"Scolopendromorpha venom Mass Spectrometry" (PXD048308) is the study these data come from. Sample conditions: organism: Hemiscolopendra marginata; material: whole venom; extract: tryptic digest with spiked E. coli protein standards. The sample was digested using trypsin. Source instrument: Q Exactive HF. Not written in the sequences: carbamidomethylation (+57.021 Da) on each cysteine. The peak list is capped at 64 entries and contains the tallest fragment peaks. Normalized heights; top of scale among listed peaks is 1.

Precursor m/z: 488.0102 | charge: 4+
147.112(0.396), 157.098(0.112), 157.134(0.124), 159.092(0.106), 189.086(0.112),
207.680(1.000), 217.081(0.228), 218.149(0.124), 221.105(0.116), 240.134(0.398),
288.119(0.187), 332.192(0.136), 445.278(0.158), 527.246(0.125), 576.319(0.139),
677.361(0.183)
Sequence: EKSEAIKTTFHTMLNAK (0.90)
Elemental formula: C85H141N23O27S
Mass error: +1.5 ppm
Intensity explained: 60%
Bonds covered: 6 of 16
Observed mass: 1948.012 Da
Annotation: 147.112 y1 | 189.086 internal SE-CO | 217.081 internal SE | 218.149 y2 | 240.134 b2-H2O | 288.119 internal SEA | 332.192 y3 | 445.278 y4 | 527.246 b5-H2O | 576.319 y5 | 677.361 y6